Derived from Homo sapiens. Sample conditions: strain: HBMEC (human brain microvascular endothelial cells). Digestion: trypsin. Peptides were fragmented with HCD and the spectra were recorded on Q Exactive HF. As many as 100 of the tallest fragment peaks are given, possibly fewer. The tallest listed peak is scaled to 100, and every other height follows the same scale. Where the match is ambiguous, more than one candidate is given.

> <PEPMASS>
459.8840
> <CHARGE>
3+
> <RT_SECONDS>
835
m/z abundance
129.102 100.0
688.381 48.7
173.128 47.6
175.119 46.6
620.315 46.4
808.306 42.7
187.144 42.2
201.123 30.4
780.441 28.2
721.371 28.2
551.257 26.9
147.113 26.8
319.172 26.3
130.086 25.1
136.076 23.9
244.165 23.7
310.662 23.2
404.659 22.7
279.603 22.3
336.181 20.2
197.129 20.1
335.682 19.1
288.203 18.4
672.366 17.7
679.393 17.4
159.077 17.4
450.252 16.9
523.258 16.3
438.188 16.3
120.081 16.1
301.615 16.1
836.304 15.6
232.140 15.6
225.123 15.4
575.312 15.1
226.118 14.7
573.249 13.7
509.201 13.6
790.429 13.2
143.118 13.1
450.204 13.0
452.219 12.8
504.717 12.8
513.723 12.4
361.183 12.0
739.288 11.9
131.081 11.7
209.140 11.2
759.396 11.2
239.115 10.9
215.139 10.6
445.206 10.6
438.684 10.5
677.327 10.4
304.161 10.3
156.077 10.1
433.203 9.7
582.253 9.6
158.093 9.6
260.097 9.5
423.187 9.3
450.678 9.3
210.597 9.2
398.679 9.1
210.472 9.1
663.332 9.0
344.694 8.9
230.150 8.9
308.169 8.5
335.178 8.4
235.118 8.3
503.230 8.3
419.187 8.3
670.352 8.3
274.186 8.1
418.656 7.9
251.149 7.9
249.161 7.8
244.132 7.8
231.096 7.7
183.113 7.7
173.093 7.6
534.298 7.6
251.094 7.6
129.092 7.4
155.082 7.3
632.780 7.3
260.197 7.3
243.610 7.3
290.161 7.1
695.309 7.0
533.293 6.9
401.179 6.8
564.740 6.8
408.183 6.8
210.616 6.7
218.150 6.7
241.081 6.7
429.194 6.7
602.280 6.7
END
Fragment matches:
  129.102 y1-H2O
  187.144 a2
  147.113 y1
  130.086 y1-NH3
  197.129 b2-H2O
  301.615 b5²⁺
  573.249 y10-H2O²⁺
  504.717 y9-H2O²⁺
  513.723 y9²⁺
  215.139 b2
  582.253 y10²⁺
  663.332 y6
Ranked matches:
1) TLHPDLGTDKDK + a calcium ion in place of two protons (+37.947 Da) (site open) (weak)
Precursor neutral mass: 1376.630 Da